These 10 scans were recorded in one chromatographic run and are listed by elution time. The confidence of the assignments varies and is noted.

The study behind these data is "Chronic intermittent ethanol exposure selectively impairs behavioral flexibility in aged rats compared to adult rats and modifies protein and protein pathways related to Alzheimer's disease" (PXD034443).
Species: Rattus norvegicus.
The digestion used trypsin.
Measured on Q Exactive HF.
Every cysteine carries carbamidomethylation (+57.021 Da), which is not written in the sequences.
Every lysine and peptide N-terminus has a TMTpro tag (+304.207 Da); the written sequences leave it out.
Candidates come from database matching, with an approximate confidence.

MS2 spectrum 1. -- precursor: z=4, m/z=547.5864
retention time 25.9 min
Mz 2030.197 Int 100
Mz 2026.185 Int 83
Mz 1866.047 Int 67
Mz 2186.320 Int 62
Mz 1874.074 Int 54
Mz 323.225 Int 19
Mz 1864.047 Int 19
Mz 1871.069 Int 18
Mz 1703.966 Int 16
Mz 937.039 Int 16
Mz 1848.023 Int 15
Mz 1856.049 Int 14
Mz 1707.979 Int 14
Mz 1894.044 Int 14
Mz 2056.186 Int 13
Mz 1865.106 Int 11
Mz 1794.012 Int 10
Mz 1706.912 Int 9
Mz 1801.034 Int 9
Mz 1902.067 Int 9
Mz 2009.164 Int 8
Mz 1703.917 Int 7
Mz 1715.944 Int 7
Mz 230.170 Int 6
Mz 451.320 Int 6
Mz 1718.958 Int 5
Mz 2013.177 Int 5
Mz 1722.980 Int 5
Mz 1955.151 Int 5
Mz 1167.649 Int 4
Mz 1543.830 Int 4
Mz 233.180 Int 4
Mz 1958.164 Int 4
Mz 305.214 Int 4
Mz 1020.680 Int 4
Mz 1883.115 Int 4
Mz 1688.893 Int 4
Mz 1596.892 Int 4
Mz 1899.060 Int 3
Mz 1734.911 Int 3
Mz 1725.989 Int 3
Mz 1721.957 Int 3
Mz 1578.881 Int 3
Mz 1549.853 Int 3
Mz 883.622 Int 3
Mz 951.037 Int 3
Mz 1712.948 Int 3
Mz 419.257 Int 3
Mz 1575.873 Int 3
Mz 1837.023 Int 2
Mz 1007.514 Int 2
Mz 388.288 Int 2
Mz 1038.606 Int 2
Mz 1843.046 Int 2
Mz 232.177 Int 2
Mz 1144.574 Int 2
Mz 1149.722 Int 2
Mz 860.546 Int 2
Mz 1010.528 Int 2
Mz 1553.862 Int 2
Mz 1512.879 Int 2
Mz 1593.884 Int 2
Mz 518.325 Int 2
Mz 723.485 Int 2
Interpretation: no peptide assigned

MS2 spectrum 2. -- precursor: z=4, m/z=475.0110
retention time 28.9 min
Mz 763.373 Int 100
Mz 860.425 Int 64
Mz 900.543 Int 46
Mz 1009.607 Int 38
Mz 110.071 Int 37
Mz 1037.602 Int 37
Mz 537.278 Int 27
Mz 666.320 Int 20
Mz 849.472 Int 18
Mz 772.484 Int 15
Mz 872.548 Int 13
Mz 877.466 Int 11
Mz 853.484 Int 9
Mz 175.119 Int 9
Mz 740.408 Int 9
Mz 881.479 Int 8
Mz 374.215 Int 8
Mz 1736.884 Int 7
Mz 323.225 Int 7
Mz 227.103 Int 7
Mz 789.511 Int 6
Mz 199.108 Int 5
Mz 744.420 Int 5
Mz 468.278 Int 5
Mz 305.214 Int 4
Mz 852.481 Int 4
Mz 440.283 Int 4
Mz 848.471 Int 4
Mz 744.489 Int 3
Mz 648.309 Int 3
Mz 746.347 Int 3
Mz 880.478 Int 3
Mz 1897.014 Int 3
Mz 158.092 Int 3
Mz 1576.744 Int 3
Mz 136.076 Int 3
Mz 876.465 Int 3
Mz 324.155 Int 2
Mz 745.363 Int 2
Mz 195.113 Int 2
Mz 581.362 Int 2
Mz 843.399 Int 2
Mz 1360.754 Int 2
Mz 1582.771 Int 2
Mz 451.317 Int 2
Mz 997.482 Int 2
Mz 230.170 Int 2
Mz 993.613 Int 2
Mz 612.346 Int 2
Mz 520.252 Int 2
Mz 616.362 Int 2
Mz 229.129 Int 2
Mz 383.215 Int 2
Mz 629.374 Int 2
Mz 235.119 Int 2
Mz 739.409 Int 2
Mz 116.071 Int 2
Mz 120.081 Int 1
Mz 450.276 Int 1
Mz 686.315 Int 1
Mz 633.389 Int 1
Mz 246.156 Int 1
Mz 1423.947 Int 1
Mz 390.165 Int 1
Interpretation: no peptide assigned

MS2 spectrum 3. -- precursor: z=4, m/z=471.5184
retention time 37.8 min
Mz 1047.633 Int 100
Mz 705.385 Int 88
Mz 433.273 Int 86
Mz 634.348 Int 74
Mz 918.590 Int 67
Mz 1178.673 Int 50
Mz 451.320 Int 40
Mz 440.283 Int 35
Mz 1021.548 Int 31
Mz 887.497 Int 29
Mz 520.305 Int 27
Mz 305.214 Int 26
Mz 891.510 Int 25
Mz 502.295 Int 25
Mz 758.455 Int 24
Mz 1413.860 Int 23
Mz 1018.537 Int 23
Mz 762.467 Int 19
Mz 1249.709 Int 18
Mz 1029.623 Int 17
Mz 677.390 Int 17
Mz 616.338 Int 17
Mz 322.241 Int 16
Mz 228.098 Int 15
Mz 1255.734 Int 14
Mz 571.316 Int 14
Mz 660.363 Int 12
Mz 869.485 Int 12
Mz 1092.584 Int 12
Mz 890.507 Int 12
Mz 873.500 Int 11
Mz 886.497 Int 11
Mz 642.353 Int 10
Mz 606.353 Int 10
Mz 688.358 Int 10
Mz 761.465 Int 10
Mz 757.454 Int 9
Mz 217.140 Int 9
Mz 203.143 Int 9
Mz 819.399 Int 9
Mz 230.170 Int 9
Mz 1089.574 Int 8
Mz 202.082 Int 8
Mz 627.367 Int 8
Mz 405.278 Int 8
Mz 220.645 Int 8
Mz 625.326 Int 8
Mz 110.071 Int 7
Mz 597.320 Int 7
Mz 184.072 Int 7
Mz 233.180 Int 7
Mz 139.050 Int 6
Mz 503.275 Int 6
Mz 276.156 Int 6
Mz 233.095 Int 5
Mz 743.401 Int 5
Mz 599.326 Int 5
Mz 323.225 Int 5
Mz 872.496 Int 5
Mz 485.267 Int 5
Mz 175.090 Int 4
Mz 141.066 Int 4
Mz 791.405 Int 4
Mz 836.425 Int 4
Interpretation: no confident match

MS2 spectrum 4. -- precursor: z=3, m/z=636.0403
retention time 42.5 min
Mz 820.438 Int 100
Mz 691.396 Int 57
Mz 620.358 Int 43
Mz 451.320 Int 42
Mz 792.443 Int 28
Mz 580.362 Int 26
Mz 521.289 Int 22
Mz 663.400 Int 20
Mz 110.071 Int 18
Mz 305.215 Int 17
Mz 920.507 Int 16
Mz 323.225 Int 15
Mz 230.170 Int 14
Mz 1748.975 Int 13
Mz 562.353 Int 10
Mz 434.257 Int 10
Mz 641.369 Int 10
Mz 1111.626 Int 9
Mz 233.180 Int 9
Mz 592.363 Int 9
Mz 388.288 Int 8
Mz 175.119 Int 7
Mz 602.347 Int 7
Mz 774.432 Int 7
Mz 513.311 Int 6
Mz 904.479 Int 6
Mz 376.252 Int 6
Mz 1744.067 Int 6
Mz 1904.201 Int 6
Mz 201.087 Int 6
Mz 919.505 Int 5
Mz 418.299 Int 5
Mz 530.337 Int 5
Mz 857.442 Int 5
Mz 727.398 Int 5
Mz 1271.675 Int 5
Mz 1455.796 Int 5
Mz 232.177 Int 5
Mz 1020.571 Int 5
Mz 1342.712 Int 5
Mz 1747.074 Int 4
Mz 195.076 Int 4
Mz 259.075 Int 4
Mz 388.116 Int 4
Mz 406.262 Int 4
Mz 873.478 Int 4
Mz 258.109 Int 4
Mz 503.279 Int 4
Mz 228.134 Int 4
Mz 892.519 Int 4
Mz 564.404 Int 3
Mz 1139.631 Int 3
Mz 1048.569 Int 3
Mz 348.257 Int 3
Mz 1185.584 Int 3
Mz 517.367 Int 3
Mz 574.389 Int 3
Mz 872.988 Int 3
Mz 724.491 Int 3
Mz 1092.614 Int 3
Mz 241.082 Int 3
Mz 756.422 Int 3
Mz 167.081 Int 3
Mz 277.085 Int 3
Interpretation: KDCQMALK
Estimated probability: 30%
Matched peaks: y1 at 451.32, y2 at 564.40, b5 at 1271.68, b6 at 1342.71, b7 at 1455.80, cleaved tag at 305.22

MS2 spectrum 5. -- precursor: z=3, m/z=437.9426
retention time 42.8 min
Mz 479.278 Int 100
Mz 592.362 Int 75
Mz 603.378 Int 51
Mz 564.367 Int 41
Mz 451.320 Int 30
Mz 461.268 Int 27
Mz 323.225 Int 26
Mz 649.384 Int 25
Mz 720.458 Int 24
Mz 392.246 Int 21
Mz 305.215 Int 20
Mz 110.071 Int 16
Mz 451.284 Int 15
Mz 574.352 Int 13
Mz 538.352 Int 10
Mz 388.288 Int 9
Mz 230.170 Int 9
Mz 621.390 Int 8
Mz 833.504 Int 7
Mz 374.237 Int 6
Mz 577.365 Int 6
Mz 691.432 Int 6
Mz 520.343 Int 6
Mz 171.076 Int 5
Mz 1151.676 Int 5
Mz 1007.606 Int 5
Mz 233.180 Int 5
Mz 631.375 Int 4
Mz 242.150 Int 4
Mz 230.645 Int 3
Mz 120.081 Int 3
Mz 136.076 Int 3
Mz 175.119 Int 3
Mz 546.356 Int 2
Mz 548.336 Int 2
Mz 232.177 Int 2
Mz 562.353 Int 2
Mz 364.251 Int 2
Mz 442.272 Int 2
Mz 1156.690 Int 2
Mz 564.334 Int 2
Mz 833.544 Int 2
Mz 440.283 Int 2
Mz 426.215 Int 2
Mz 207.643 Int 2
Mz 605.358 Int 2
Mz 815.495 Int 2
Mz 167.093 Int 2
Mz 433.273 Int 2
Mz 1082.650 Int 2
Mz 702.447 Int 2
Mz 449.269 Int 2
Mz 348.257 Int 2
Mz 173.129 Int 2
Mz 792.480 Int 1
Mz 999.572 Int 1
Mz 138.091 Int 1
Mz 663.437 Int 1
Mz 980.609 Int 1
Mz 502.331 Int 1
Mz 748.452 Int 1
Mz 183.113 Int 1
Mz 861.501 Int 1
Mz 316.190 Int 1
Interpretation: SSPVVSK
Estimated probability: 50%
Matched peaks: y1 at 451.32, y2 at 538.35, y5 at 833.54, b1 at 392.25, b2 at 479.28, b6 at 861.50, y2-H2O at 520.34, b2-H2O at 461.27, a1 at 364.25, a2 at 451.28, a3 at 548.34, a6 at 833.50, cleaved tag at 305.22

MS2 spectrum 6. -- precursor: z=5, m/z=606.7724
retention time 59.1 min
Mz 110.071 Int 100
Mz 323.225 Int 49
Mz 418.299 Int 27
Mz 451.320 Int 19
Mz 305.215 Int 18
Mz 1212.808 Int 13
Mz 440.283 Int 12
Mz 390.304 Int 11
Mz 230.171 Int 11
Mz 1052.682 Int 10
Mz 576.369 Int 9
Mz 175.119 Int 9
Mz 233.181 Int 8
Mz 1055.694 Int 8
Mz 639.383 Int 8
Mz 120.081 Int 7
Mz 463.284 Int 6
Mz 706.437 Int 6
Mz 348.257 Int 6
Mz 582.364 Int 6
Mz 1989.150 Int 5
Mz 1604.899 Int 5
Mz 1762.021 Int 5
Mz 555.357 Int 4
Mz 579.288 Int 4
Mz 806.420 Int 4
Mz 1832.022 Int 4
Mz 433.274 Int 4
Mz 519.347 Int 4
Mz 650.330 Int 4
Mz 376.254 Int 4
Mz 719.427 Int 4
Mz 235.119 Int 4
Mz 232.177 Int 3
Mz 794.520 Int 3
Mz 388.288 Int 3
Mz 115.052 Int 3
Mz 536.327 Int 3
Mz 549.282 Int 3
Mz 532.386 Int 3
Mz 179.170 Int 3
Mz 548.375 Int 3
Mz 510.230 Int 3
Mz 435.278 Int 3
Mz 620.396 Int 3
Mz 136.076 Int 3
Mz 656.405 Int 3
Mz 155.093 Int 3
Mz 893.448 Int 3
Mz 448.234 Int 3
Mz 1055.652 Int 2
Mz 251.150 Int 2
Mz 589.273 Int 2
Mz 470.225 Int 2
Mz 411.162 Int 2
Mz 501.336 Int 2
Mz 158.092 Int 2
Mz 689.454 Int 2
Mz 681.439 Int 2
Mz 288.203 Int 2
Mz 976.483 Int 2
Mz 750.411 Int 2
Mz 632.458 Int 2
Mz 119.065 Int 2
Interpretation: unknown

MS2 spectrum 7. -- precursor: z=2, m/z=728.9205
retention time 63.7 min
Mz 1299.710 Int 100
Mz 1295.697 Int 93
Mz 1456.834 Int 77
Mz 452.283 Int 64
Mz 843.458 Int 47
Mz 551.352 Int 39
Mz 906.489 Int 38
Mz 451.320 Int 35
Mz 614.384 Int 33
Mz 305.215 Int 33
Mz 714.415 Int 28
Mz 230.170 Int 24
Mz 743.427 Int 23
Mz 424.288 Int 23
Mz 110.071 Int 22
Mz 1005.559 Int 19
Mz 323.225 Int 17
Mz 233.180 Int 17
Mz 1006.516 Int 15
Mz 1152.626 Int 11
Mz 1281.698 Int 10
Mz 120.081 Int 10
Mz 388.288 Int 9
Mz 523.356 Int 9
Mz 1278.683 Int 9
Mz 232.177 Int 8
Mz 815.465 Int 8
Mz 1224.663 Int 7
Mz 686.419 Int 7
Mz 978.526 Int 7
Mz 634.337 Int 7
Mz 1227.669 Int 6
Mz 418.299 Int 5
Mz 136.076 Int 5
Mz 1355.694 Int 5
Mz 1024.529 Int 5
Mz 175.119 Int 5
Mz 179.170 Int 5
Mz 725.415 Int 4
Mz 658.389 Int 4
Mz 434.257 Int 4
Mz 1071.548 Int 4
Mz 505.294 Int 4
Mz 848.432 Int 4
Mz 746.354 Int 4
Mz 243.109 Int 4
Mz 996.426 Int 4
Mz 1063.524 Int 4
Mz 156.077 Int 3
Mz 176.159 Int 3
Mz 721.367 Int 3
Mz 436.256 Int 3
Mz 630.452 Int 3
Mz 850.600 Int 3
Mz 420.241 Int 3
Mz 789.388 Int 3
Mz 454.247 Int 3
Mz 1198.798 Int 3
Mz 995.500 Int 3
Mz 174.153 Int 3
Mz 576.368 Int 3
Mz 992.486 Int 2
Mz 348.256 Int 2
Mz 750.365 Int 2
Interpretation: not identified

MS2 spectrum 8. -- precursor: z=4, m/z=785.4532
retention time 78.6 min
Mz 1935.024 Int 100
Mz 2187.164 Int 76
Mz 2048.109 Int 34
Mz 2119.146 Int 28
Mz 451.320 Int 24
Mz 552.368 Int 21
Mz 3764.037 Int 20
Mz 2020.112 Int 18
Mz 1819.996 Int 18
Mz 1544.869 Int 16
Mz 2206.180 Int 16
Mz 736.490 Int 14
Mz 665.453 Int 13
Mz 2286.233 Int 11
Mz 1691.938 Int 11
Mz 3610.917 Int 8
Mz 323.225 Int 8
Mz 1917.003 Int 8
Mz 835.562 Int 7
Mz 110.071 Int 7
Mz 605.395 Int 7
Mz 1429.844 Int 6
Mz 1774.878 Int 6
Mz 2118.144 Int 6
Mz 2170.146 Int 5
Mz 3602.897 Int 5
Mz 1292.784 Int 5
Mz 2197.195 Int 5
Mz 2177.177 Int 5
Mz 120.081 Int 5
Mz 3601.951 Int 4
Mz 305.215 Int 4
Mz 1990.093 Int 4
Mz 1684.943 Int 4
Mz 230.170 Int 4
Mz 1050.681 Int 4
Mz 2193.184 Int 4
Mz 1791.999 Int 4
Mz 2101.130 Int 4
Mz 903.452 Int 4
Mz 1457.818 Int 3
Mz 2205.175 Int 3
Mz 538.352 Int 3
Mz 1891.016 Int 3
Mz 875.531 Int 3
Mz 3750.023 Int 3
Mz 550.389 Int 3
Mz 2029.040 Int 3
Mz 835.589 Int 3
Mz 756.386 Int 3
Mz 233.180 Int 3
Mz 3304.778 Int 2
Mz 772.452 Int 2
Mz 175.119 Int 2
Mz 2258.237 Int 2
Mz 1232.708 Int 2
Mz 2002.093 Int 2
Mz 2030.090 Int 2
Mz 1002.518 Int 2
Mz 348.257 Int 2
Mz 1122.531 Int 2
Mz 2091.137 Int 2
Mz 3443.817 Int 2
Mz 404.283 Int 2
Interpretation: none found

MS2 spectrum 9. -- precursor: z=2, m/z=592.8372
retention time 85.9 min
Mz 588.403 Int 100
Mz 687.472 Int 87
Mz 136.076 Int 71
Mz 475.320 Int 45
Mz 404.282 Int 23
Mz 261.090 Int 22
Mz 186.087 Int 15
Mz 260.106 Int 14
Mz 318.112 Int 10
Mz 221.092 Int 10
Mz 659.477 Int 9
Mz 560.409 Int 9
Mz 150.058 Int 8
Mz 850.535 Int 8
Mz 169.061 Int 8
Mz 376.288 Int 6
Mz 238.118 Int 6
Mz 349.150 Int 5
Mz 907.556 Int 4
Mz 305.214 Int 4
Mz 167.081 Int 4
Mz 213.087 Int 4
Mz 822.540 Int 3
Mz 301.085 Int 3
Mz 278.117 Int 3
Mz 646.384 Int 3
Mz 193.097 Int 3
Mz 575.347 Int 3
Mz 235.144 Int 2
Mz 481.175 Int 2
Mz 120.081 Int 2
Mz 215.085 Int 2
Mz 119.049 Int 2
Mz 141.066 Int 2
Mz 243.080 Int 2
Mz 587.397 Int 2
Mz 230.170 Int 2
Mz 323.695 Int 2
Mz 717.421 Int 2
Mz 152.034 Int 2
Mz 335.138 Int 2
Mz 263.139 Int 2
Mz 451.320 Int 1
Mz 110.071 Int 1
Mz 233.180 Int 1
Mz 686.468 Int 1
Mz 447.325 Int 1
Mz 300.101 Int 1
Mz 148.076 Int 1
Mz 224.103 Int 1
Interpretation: not identified

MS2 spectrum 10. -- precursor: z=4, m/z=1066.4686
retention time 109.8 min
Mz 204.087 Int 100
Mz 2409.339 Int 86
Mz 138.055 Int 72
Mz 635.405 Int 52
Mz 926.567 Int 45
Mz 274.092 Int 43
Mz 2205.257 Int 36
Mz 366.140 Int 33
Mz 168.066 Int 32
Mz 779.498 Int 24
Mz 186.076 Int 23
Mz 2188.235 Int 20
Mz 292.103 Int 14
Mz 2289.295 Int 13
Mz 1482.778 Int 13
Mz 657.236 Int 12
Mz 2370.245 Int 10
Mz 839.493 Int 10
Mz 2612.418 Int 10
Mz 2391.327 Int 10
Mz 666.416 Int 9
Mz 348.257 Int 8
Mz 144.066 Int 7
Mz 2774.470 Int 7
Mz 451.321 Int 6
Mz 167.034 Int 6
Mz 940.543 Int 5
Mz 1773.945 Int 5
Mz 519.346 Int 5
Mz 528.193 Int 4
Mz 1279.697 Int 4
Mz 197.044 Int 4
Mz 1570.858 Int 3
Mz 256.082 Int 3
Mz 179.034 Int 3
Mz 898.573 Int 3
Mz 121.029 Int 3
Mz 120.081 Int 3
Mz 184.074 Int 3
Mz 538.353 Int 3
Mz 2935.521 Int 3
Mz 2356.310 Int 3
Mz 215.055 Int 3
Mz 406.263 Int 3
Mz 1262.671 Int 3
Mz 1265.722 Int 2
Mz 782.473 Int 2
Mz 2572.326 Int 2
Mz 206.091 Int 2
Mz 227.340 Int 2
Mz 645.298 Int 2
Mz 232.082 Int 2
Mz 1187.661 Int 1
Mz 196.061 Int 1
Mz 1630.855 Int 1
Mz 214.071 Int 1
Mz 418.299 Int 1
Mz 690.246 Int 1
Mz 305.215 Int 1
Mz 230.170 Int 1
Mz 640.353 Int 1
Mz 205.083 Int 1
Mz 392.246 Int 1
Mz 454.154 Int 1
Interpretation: unidentified